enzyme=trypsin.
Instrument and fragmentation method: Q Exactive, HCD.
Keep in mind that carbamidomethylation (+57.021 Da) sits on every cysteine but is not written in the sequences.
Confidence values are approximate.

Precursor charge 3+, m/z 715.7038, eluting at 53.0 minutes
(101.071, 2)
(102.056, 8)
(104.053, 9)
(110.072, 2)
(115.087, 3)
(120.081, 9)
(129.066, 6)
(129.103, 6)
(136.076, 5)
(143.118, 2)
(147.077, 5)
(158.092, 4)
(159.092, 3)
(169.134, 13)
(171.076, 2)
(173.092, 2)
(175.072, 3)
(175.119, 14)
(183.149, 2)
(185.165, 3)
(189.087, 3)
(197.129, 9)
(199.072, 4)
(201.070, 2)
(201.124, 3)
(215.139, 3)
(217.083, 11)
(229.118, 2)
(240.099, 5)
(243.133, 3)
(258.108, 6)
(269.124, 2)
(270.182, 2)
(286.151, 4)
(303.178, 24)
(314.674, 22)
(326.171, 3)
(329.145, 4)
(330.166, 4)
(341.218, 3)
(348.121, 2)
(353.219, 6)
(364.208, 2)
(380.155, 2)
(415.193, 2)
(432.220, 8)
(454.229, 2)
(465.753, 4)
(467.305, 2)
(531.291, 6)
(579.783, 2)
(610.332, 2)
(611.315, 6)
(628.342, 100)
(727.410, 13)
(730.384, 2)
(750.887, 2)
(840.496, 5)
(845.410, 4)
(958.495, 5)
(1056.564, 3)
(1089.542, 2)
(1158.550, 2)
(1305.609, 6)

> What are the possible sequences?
{"SSTANLRDIMSELVPVEQR": "high"}

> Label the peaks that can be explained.
101.071 is immonium Q; 102.056 is immonium E; 104.053 is immonium M; 147.077 is a2; 158.092 is y1-NH3; 169.134 is internal VP-CO; 171.076 is internal ST-H2O; 173.092 is internal TA; 175.072 is b2; 175.119 is y1; 189.087 is internal ST; 197.129 is internal VP; 199.072 is internal SE-H2O; 201.124 is internal DI-CO; 215.139 is internal EL-CO; 217.083 is internal SE; 229.118 is internal DI; 243.133 is internal EL; 258.108 is b3-H2O; 286.151 is y2-NH3; 303.178 is y2; 314.674 is y5^2+; 326.171 is internal PVE; 329.145 is b4-H2O; 330.166 is internal SEL; 348.121 is internal MSE; 364.208 is y6^2+; 415.193 is y3-NH3; 432.220 is y3; 454.229 is internal PVEQ; 531.291 is y4; 579.783 is b11-H2O^2+; 610.332 is y5-H2O; 611.315 is y5-NH3; 628.342 is y5; 727.410 is y6; 730.384 is b7; 840.496 is y7; 845.410 is b8; 958.495 is b9; 1056.564 is y9; 1089.542 is b10; 1158.550 is b11-H2O; 1305.609 is b12

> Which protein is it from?
Citrate synthase (BOX15_Mlig020621g3, A0A267GLV3), residues 32 to 50; the same sequence is also encoded elsewhere (other genes: 4).

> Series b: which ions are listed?
b2, b7, b8, b9, b10 and b12.